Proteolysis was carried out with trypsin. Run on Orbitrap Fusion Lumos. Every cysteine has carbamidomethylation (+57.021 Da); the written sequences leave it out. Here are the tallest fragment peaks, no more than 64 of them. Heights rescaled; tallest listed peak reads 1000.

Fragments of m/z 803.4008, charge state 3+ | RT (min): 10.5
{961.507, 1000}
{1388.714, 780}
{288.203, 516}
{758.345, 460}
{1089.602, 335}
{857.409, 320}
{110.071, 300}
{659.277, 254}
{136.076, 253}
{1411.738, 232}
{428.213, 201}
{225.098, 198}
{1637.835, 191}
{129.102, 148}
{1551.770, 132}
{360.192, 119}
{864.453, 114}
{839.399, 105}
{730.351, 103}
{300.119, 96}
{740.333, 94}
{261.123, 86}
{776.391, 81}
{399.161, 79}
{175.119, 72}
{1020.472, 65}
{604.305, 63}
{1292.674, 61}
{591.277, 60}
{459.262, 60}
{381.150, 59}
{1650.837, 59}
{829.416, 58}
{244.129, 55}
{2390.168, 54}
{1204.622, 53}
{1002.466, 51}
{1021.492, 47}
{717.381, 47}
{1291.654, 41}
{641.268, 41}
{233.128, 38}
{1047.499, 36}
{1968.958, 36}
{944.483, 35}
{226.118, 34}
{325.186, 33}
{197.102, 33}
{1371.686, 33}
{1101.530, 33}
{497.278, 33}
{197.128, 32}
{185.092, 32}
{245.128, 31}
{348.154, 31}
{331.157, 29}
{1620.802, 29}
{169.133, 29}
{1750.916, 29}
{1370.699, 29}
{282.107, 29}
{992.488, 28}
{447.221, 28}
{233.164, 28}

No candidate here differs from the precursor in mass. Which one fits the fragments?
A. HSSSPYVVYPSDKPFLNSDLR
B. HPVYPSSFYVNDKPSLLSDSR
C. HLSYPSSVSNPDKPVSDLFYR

It's A: HSSSPYVVYPSDKPFLNSDLR.

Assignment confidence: 0.99
What each peak is:
ion	m/z
immonium H	110.071
immonium Y	136.076
y1	175.119
internal SP	185.092
a2	197.102
b2	225.098
internal PY-CO	233.128
internal DK	244.129
internal PF	245.128
internal PY	261.123
internal PSD-H2O	282.107
y2	288.203
internal PSD	300.119
internal SPY	348.154
internal PYV	360.192
b4-H2O	381.150
b4	399.161
internal PSDK	428.213
internal SPYV	447.221
internal PYVV	459.262
y5	604.305
b6-H2O	641.268
b6	659.277
y6	717.381
a7	730.351
b7-H2O	740.333
b7	758.345
y13(2+)	776.391
a8	829.416
b8-H2O	839.399
b8	857.409
y7	864.453
y8-NH3	944.483
y8	961.507
b9-H2O	1002.466
b9	1020.472
y9	1089.602
y10	1204.622
y11	1291.654
y12-H2O	1370.699
y12-NH3	1371.686
y12	1388.714
y13	1551.770
y14	1650.837